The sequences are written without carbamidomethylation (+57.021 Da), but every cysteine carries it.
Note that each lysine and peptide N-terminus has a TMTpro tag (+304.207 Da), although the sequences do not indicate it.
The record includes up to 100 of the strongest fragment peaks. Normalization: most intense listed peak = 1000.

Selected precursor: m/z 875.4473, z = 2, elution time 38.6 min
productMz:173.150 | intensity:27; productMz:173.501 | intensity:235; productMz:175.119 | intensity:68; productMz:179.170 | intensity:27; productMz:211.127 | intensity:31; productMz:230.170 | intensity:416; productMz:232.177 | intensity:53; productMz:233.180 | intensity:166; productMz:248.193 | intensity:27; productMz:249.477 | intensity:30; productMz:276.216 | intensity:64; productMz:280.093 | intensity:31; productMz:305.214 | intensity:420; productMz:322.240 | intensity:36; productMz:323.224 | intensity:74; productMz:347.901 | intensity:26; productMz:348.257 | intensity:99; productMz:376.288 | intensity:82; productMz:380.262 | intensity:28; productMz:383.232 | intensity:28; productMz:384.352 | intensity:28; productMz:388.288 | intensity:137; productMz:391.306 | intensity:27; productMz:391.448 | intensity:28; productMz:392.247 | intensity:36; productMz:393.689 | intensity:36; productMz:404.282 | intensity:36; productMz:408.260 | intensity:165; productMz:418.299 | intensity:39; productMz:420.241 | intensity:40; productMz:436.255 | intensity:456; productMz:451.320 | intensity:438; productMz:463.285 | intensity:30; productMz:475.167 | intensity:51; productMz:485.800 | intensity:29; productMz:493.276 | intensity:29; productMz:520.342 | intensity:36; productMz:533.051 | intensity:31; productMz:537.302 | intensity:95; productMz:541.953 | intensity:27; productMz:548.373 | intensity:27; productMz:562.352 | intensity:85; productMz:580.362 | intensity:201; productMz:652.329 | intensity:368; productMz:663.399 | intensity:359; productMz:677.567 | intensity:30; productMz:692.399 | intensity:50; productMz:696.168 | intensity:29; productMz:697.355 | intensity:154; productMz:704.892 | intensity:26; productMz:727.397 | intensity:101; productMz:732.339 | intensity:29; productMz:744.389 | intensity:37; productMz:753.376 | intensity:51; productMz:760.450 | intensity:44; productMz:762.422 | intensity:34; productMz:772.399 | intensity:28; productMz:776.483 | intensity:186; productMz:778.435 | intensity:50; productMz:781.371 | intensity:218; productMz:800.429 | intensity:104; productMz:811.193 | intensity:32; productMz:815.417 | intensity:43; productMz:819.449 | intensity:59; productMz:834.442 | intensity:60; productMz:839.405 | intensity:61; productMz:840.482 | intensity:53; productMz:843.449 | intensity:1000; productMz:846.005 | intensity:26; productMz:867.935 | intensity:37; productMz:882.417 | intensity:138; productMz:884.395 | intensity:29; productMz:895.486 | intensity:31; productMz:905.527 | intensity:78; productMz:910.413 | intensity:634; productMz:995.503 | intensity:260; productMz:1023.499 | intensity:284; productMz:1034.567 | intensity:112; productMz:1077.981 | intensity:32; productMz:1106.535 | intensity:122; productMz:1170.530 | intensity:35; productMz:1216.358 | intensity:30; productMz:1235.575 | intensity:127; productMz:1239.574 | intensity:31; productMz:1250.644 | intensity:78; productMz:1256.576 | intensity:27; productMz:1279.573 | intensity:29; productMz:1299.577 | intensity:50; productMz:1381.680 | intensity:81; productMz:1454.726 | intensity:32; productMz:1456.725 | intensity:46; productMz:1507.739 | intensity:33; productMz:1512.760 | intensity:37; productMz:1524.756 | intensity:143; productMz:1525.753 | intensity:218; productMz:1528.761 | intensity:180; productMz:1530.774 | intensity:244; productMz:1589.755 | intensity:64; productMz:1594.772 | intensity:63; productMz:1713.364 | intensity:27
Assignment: MTDEEIM(ox)EK 0.99
Precursor mass error: -1.2 ppm
Explained intensity: 58%
Backbone bonds with an ion: 8 of 8
From protein: Serine/threonine-protein kinase PAK 2 (Pak2, Q64303)
Species: Rattus norvegicus
Neutral mass: 1748.880 Da
Stretches of unproven order: none
Annotation: 451.320 is y_1+, 580.362 is y_2+, 727.397 is y_3+, 840.482 is y_4+, 436.255 is b_1+, 537.302 is b_2+, 652.329 is b_3+, 781.371 is b_4+, 910.413 is b_5+, 1023.499 is b_6+, 1170.530 is b_7+, 1299.577 is b_8+, 562.352 is y_2-H2O+, 663.399 is y_3-CH4SO+, 776.483 is y_4-CH4SO+, 905.527 is y_5-CH4SO+, 1034.567 is y_6-CH4SO+, 1250.644 is y_8-CH4SO+, 1106.535 is b_7-CH4SO+, 1235.575 is b_8-CH4SO+, 408.260 is a_1+, 753.376 is a_4+, 882.417 is a_5+, 995.503 is a_6+, 843.449 is prec-CH4SO++, 475.167 is int. TDEE, 305.214 is intact tag

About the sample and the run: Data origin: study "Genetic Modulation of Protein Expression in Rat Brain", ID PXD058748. Species of origin: Rattus norvegicus. Conditions of this sample: material: whole brain. Digestion of the proteins employed trypsin. The mass spectrometer used was Orbitrap Fusion, with HCD as the fragmentation method.